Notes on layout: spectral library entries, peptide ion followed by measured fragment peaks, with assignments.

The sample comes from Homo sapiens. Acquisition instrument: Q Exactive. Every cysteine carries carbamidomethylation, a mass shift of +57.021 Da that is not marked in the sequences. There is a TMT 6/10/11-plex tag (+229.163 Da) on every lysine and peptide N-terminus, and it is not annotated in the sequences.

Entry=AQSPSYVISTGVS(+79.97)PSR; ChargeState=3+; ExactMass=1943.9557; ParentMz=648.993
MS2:
110.0719: 0.01
116.0708: 0.03
119.0493: 0.03
120.0811: 0.04
136.0760: 1.00 imm. Y
155.1179: 0.01
157.0975: 0.01 int GV
161.0920: 0.01
167.0817: 0.04 int SP-H2O
171.0769: 0.02
175.1191: 0.07 y(1)
185.0922: 0.01 int SP
185.1648: 0.04
201.1235: 0.03 int IS
230.1707: 0.06 cleaved tag
235.1445: 0.03
248.1812: 0.01
262.1513: 0.01 y(2)
301.2073: 0.03 b(1)
359.2041: 0.16 y(3)
376.2760: 0.04
428.2260: 0.06 y(4)-H3PO4
429.2668: 0.06 b(2)
473.3274: 0.01
488.3039: 0.03 a(3)
498.2880: 0.04 b(3)-H2O
516.2991: 0.09 b(3)
527.2944: 0.06 y(5)-H3PO4
584.3159: 0.15 y(6)-H3PO4
672.3875: 0.01 a(5)
682.2952: 0.03 y(6)
682.3724: 0.26 b(5)-H2O
685.3616: 0.08 y(7)-H3PO4
696.1161: 0.04
700.3842: 0.15 b(5)
736.3730: 0.03
772.3942: 0.11 y(8)-H3PO4
835.4548: 0.06 a(6)
845.4360: 0.02 b(6)-H2O
863.4470: 0.22 b(6)
885.4807: 0.06 y(9)-H3PO4
934.5133: 0.01 a(7)
962.5134: 0.05 b(7)
How sure: confident

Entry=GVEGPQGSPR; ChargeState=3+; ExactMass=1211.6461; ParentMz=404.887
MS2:
104.0532: 0.03
112.0872: 0.02 imm. R-NH3
115.0868: 0.03
139.0869: 0.11
140.0108: 0.01
149.0712: 0.01
158.0925: 0.01 y(1)-NH3
165.1025: 0.03
167.0818: 0.17
168.1134: 0.06
173.1495: 0.04
175.1192: 0.12 y(1)
176.1598: 0.05
181.0971: 0.01
186.1529: 0.01
188.1600: 0.03
195.0763: 0.01
196.1084: 0.69
224.1030: 0.04
226.1186: 0.01
230.1705: 0.59 cleaved tag
237.1680: 0.03
238.1192: 0.06
243.1678: 0.03
247.1972: 0.05
248.1810: 0.05
273.2126: 0.04
286.1509: 0.01
287.1920: 0.12 b(1)
300.1898: 0.08
301.2077: 0.15
301.2437: 0.01
303.1772: 0.02
305.2003: 0.01
313.2437: 0.03
329.2383: 0.01
331.2175: 0.03
331.2543: 0.03
346.7006: 0.02
355.7050: 0.04
358.2289: 0.03
359.2125: 0.13
359.2499: 0.03
372.2812: 0.10
375.2724: 0.03
376.2761: 1.00
386.2605: 0.07 b(2)
388.2389: 0.04
400.2308: 0.03
400.2761: 0.20
415.2313: 0.01
416.2346: 0.61
473.3289: 0.13
487.2707: 0.01
487.3084: 0.27 a(3)
513.2847: 0.05
515.3035: 0.30 b(3)
553.2720: 0.06
570.3434: 0.01
572.3242: 0.03 b(4)
599.3726: 0.11
617.2711: 0.03
641.3449: 0.04
695.2579: 0.03
How sure: probable

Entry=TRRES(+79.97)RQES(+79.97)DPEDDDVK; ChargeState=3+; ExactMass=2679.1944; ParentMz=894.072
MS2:
110.0720: 0.01
118.0325: 0.26
136.0621: 0.43
142.0865: 0.02
155.1260: 0.01
156.1238: 0.01
158.1367: 0.01
159.1334: 0.01
173.1499: 0.04
175.1193: 0.02
175.1566: 0.01
176.1600: 0.05
184.0971: 0.05
206.9032: 0.23
216.0804: 0.37
218.0764: 0.02
226.1306: 0.01
229.1677: 0.01
230.1705: 0.34 cleaved tag
247.1976: 0.01
248.1811: 0.06
250.0939: 0.09
313.2436: 0.02
318.1485: 1.00
320.1435: 0.04
340.1304: 0.03
348.0707: 0.23
376.2760: 0.24 y(1)
386.2619: 0.01
395.2489: 0.01
420.0972: 0.01
445.2990: 0.01
475.3447: 0.54 y(2)
487.3203: 0.04 b(2)
545.0112: 0.02
572.3621: 0.01 y(3)-H2O
590.3718: 0.22 y(3)
601.3997: 0.11
643.4218: 0.16 b(3)
667.2809: 0.02
685.2909: 0.02
687.3875: 0.04 y(4)-H2O
688.3782: 0.02 y(4)-NH3
705.3980: 0.16 y(4)
711.3580: 0.06
719.8730: 0.07
720.3681: 0.07
728.8780: 0.05
747.4673: 0.04
768.8606: 0.06 b(10)-H3PO4++
772.4650: 0.01 b(4)
789.4893: 0.05
794.0953: 0.02
796.3228: 0.04
820.4237: 0.05 y(5)
828.7554: 0.02
829.4210: 0.03
841.4890: 0.02 b(5)-H3PO4
891.4132: 0.01
931.4634: 0.01 y(6)-H2O
1010.5007: 0.02
1028.5107: 0.16 y(7)-H2O
1046.5210: 0.45 y(7)
1230.5647: 0.02 y(9)-H3PO4
How sure: confident